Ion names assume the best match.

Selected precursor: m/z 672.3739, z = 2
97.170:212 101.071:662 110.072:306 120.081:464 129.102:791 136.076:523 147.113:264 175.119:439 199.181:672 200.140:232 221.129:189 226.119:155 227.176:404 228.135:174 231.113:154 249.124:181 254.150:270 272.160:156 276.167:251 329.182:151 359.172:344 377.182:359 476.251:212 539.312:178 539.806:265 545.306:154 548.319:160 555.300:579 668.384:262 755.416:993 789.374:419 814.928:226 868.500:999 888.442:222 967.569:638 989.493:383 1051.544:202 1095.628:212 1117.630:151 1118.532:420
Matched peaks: 101.071 [imm. Q] | 110.072 [imm. H] | 120.081 [imm. F] | 175.119 [y1+] | 200.140 [internal QV-CO] | 221.129 [a2+] | 228.135 [internal QV] | 231.113 [b2-H2O+] | 249.124 [b2+] | 329.182 [internal TQV] | 359.172 [b3-H2O+] | 377.182 [b3+] | 476.251 [b4+] | 539.312 [y10-H2O++] | 539.806 [y10-NH3++] | 548.319 [y10++] | 555.300 [y5+] | 668.384 [y6+] | 755.416 [y7+] | 868.500 [y8+] | 967.569 [y9+] | 1095.628 [y10+]
First choice: FTQVLSIGHVSR
ID confidence: 0.99
Next best: none in contention
Mass error: -1.8 ppm
Share of listed intensity explained: 58%
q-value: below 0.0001
Residues whose order the peaks leave open: F1-T2, G8-S11
Apparently also in the isolation window: ILETVEDIQER, charge 2, m/z 672.85; its peaks: 227.176 [b2+] | 545.306 [y4+] | 789.374 [y6+] | 888.442 [y7+] | 989.493 [y8+] | 1118.532 [y9+]

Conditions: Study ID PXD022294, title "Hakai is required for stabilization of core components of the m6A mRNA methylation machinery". Derived from Drosophila melanogaster. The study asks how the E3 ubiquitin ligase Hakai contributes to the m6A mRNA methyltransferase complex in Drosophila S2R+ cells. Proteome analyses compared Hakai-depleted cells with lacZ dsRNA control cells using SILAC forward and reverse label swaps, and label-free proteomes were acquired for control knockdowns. Conditions of this sample: strain: S2R+; material: cells; genotype: control knockdown (lacZ dsRNA). Proteins were subjected to digestion with trypsin. Tandem mass spectra were obtained on Q Exactive Plus by means of HCD fragmentation.